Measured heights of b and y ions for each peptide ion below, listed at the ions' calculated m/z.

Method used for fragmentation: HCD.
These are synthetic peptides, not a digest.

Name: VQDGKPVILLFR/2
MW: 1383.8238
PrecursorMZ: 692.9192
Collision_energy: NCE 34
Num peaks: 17
175.119 70 y1
228.134 120 b2
322.187 20 y2
343.161 60 b3
400.183 20 b4
429.284 30 y7(2+)
435.271 30 y3
528.278 20 b5
548.355 50 y4
579.356 20 y10(2+)
643.385 30 y11(2+)
661.440 50 y5
760.508 30 y6
857.561 999 y7
985.656 30 y8
1042.677 110 y9
1157.704 250 y10

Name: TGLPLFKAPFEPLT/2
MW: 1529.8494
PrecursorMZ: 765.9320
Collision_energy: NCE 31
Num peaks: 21
120.066 60 y1
159.076 170 b2
233.150 130 y2
272.160 200 b3
330.202 999 y3
369.213 90 b4
459.245 60 y4
482.297 90 b5
629.366 110 b6
630.355 210 y11(2+)
649.861 30 b12(2+)
703.366 190 y6
757.461 20 b7
774.403 150 y7
828.498 230 b8
902.498 140 y8
1049.567 200 y9
1072.619 40 b10
1162.651 60 y10
1201.662 380 b11
1259.703 310 y11

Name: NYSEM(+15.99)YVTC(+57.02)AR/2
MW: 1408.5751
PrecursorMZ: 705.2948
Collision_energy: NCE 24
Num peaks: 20
175.119 60 y1
246.156 60 y2
278.114 460 b2
365.146 90 b3
406.187 150 y3
458.704 80 y7(2+)
494.188 40 b4
507.234 529 y4
523.226 40 y8(2+)
566.742 170 y9(2+)
606.303 290 y5
641.224 60 b5
648.273 200 y10(2+)
769.366 350 y6
804.287 50 b6
903.355 70 b7
916.402 290 y7
1004.403 20 b8
1045.444 320 y8
1132.476 999 y9

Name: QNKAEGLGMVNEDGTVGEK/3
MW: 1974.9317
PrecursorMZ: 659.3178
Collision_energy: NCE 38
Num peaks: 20
147.113 360 y1
243.109 90 b2
276.155 140 y2
286.145 80 b5(2+)
333.177 999 y3
371.204 30 b3
399.709 20 b8(2+)
432.245 529 y4
533.293 140 y5
571.283 40 b5
590.314 689 y6
628.305 80 b6
705.341 579 y7
741.389 30 b7
798.410 310 b8
834.384 350 y8
929.451 180 b9
948.427 809 y9
1047.495 220 y10
1235.557 40 y12

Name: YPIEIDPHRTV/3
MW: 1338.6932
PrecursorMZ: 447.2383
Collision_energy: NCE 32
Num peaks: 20
110.071 90 imm. H
118.086 50 y1
219.134 20 y2
256.651 170 y4(2+)
261.123 110 b2
305.177 999 y5(2+)
374.207 50 b3
375.235 150 y3
419.233 30 y7(2+)
483.754 50 y8(2+)
503.250 60 b4
512.294 480 y4
540.296 60 y9(2+)
588.822 30 y10(2+)
609.347 509 y5
724.374 100 y6
731.361 70 b6
837.458 70 y7
966.500 110 y8
1079.584 30 y9